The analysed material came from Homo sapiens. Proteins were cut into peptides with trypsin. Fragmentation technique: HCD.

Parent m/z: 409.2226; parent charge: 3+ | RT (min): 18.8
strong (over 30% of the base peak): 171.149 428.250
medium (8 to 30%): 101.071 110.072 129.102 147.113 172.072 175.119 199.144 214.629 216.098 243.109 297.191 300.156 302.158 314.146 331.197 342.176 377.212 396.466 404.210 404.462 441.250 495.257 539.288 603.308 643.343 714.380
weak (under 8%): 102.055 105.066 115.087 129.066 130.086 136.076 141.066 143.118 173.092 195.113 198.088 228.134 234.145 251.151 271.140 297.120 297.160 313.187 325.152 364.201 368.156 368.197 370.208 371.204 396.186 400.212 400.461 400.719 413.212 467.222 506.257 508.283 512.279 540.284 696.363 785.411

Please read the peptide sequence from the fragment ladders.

The uncharged mass of the precursor at m/z 409.2226 (3+) is 1224.646 Da.

Reading from the C-terminal end, the y series starts at water plus a proton (19.018):
y1 147.113: +128.095 = K
y2 234.145: +87.032 = S
y3 331.197: +97.052 = P
y4 428.250: +97.053 = P
y6 643.343: +215.093 = a gap, perhaps N + T, or Q + S
y7 714.380: +71.037 = A
y8 785.411: +71.031 = A
Whole peptide (MH+) minus the last y ion: 440.24 = an unread stretch

b series, N-terminal residue first, counted from a proton (1.007):
b2 199.144: +198.137 = tentatively V + V
b3 313.187: +114.043 = N
b4 370.208: +57.021 = G
b5 441.250: +71.042 = A
b6 512.279: +71.029 = A

From these steps alone: <198.137>NGAAA<215.093>PPSK.

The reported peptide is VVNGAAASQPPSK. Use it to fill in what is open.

Gap 198.137 -> VV (198.137)
Gap 215.093 -> SQ (215.091)
Its calculated mass is 1224.646 Da, and the precursor gives 1224.646.

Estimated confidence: 99%
Peak identities:
428.25	y4
171.15	a2
129.10	y1-H2O
331.20	y3
101.07	imm. Q
243.11	internal-NGA
643.34	y6
199.14	b2
714.38	y7
214.63	y4 2+
172.07	internal-NG
216.10	internal-SQ
147.11	y1
495.26	b6-NH3
539.29	y5-NH3
441.25	b5
314.15	internal-NGAA
342.18	internal-VNGA
785.41	y8
370.21	b4
234.15	y2
130.09	y1-NH3
512.28	b6
129.07	internal-GA
271.14	internal-VNG
198.09	internal-SQ-H2O
313.19	b3
696.36	y7-H2O
195.11	internal-PP